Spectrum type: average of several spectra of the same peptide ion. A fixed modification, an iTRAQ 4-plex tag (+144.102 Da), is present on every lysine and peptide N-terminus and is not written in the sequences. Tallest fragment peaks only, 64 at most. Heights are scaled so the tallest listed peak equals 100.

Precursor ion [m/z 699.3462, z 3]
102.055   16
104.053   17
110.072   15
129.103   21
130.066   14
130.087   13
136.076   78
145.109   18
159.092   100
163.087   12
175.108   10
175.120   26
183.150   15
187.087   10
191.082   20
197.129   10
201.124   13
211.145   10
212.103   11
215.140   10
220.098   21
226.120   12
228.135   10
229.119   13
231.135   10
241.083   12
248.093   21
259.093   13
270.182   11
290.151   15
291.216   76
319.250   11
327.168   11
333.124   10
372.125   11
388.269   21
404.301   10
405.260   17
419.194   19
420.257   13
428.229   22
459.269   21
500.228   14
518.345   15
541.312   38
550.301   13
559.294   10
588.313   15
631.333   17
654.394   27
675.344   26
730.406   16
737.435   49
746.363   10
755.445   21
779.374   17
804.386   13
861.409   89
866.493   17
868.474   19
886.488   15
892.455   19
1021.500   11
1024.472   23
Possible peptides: {"GPELLTMW[Oxidation]FGESEANVR": "98%"}
Bonds covered: 11 of 16 | Order taken from the database: G1-E3, W8-F9, A14-V16
Ion assignments: 159.092 (imm(W)), 861.409 (y8), 737.435 (b6-H2O), 541.312 (b4), 654.394 (b5), 175.120 (y1), 675.344 (y6), 428.229 (b3), 755.445 (b6), 459.269 (y4), 868.474 (b7-H2O), 145.109 (intact tag), 104.053 (imm(M)), 102.055 (imm(E)), 886.488 (b7), 588.313 (y5), 804.386 (y7)

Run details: The specimen is from Plasmodium falciparum. Ions fragmented via HCD.